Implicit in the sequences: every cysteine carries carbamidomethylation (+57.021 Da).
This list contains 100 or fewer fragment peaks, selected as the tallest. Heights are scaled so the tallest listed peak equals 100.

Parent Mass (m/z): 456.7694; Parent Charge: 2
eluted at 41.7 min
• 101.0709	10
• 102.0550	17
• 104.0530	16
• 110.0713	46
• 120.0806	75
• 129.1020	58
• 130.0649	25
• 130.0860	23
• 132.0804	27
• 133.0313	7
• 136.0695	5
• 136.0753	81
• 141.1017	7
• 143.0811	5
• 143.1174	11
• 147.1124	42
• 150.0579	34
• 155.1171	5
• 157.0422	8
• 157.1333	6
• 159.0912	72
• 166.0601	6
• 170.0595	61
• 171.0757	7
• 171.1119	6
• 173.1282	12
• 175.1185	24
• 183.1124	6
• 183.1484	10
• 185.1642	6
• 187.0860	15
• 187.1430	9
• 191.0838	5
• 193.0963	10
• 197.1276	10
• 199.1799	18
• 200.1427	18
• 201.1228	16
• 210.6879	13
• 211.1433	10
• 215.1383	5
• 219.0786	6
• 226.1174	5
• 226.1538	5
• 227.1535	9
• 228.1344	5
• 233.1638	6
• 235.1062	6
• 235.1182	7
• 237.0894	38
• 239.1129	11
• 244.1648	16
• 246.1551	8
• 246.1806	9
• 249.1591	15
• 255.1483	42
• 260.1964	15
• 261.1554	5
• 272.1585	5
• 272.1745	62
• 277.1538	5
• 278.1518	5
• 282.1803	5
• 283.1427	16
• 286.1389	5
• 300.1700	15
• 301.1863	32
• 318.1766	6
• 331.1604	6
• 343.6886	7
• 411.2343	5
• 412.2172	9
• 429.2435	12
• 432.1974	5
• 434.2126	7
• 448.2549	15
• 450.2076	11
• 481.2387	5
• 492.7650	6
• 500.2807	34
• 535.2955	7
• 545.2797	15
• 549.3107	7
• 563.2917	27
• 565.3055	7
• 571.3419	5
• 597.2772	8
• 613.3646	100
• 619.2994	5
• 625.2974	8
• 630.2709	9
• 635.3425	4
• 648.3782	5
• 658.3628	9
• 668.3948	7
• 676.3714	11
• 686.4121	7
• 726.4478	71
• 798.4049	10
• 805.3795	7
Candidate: WLLAQGPK [very strong, 99%]
PTMs: none
Theoretical neutral mass: 911.5229 Da
Precursor mass error: +1.5 ppm
Intensity explained: 35%
Bond coverage: 7 of 7
Precursor neutral mass: 911.524 Da
Annotated peaks:
- y6, 613.3646
- imm(W), 159.0912
- y7, 726.4478
- a2, 272.1745
- y1-H2O, 129.1020
- y1, 147.1124
- y5, 500.2807
- y3, 301.1863
- y1-NH3, 130.0860
- y2, 244.1648
- parent-NH3++, 448.2549
- b2, 300.1700
- y4, 429.2435
- imm(Q), 101.0709
- y4-NH3, 412.2172
- y4-H2O, 411.2343
- y2-H2O, 226.1538

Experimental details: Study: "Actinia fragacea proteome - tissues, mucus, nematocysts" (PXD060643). In terms of species, the sample is from Actinia fragacea. Sample details: material: nematocysts; extract: SDT buffer protein extract, trypsin digest. The protein sample was treated with trypsin for digestion. Spectra from Q Exactive HF.